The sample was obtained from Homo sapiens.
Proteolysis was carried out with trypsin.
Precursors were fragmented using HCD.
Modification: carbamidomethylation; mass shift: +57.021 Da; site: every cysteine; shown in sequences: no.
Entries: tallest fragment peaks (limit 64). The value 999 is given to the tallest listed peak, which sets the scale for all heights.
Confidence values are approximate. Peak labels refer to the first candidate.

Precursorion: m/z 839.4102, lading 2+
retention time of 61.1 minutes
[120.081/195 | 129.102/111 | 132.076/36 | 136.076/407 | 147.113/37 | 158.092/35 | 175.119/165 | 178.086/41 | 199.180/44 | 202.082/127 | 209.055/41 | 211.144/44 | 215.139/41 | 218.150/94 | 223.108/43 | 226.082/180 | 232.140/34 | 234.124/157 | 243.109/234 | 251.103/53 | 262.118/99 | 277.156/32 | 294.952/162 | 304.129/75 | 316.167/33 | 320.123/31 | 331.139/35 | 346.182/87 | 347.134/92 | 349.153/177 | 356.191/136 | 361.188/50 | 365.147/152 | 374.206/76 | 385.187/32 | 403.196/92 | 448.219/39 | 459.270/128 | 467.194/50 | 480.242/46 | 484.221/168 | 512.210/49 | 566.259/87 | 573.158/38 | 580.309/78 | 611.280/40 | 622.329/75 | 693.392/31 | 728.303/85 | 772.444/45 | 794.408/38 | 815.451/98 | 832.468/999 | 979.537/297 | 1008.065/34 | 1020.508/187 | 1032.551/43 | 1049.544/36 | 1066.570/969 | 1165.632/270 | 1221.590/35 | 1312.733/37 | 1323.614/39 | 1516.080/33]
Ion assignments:
- y1, 175.119
- y2, 232.140
- y3, 346.182
- y4, 459.270
- y5, 622.329
- y7, 832.468
- y8, 979.537
- y9, 1066.570
- y10, 1165.632
- b2, 251.103
- b3, 365.147
- b4, 512.210
- b5, 611.280
- y1-17, 158.092
- y7-17, 815.451
- y9-17, 1049.544
- b3-18, 347.134
- a2, 223.108
- a4, 484.221
- internal SN, 202.082
- internal PL, 211.144
- internal NF-28, 234.124
- internal NF, 262.118
- internal LY, 277.156
- internal SNF-18, 331.139
- internal SNF, 349.153
- internal NFV, 361.188
- internal PLY, 374.206
- internal SNFV, 448.219
- imm(F), 120.081
- imm(Y), 136.076
Best candidate: YSNFVSFPLYLNGR as its M+1 isotope
Probability: 0.90
Also possible: n/a
PTMs: none | Elemental formula: C80H113N19O21 | Calculated monoisotopic mass: 1675.8358 Da | Organism: Homo sapiens | Neutral mass: 1676.806 Da (M+1 peak)